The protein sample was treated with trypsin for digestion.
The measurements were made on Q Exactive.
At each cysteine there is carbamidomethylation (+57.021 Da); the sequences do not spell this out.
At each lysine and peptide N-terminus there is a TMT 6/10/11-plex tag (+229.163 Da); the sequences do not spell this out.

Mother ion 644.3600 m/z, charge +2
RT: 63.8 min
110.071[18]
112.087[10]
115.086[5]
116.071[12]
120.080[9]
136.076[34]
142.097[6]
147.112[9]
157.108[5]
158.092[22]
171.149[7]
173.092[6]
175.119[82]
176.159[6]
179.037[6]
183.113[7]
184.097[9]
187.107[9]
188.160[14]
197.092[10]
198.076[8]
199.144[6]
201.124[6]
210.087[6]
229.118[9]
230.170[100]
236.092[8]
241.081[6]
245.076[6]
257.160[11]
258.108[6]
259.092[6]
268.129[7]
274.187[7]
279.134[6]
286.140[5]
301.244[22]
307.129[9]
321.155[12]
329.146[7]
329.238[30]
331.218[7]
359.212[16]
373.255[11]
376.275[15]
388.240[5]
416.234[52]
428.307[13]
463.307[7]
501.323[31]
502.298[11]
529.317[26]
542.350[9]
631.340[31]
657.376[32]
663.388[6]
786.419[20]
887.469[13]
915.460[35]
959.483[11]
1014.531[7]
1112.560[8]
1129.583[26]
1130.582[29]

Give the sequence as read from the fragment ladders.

Precursor record: m/z 644.3600 | charge 2+ | neutral mass 1286.705 Da.

y ions read from the C-terminal end; the starting point is water plus a proton (19.018):
y1 175.119: +156.101 = R
y2 274.187: +99.068 = V
y3 373.255: +99.068 = V
y4 502.298: +129.043 = E
y5 631.340: +129.042 = E
y 959.483: +328.143 = residues left unassigned
The whole peptide (MH+) lies 328.23 above the last y ion, matching V with the terminal +229.16

b series read N-terminus first; origin at a proton (1.007):
b1 329.238: +328.231 = V with the terminal +229.16
b2 428.307: +99.069 = V
b3 542.350: +114.043 = N
b4 657.376: +115.026 = D
b5 786.419: +129.043 = E
b6 915.460: +129.041 = E
b7 1014.531: +99.071 = V
Whole peptide (MH+, less water) minus the last b ion: 255.17 = tentatively R + V, order unknown

Matched to VVNDEEVVR, 1286.703 Da calc.

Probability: 0.99
What each peak is: 175.119 (y1+) | 274.187 (y2+) | 373.255 (y3+) | 502.298 (y4+) | 631.340 (y5+) | 959.483 (y8+) | 329.238 (b1+) | 428.307 (b2+) | 542.350 (b3+) | 657.376 (b4+) | 786.419 (b5+) | 915.460 (b6+) | 1014.531 (b7+) | 157.108 (y1-H2O+) | 158.092 (y1-NH3+) | 257.160 (y2-NH3+) | 301.244 (a1+) | 887.469 (a6+) | 329.146 (int. VND) | 112.087 (imm. R-NH3) | 230.170 (tag ion)